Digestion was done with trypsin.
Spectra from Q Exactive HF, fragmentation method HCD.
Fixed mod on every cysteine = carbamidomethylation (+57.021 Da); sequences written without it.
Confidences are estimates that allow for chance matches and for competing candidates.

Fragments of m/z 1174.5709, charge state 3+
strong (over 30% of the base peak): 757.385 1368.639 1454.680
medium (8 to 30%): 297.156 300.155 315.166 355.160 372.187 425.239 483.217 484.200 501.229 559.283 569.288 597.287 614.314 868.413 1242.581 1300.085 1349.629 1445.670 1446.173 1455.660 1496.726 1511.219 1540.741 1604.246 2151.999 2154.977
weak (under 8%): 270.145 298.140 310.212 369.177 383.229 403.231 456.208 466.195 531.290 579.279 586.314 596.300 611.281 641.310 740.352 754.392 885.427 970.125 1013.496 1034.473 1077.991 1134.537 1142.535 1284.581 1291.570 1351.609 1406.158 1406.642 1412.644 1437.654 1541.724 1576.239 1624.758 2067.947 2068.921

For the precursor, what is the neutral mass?
Take the m/z, subtract 1.00728, multiply what remains by 3, and you get 3520.691 Da.

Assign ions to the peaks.
y3 +QQK: 403.231
y4 +Q: 531.290
y6 +PE: 757.385
y7 +Q: 885.427
y8 +Q: 1013.496
y9 +E: 1142.535
y11 +PE: 1368.639
y12 +K: 1496.726
y13 +Q: 1624.758
y17: 2067.947
y17²⁺: 1034.473
y18 +S: 2154.977
y18²⁺: 1077.991
y19²⁺ +L: 1134.537
y21²⁺ +SE: 1242.581
y22²⁺ +D: 1300.085
y23²⁺ +V: 1349.629
y24²⁺ +L: 1406.158
y25²⁺ +P: 1454.680
y26²⁺ +L: 1511.219
y28²⁺ +GE: 1604.246
b3 +NSL: 315.166
b4 +G: 372.187
b5 +E: 501.229
b6 +L: 614.314
y6-NH3: 740.352
y7-NH3: 868.413
y11-NH3: 1351.609
y22-NH3²⁺: 1291.570
y25-H2O²⁺: 1445.670
y25-NH3²⁺: 1446.173
b3-H2O: 297.156
b3-NH3: 298.140
b4-NH3: 355.160
b5-H2O: 483.217
b5-NH3: 484.200
b6-H2O: 596.300
b6-NH3: 597.287
a6: 586.314
LGE internal: 300.155
PLV internal: 310.212
PLVD internal: 425.239
PLVDSE internal: 641.310

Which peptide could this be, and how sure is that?
NSLGELPLVDSELSGQEEQKPEEQQPEQQQK (confidence 99%)

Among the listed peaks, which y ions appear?
y3, y4, y6, y7, y8, y9, y11, y12, y13, y17, y18, y19, y21, y22, y23, y24, y25, y26 and y28.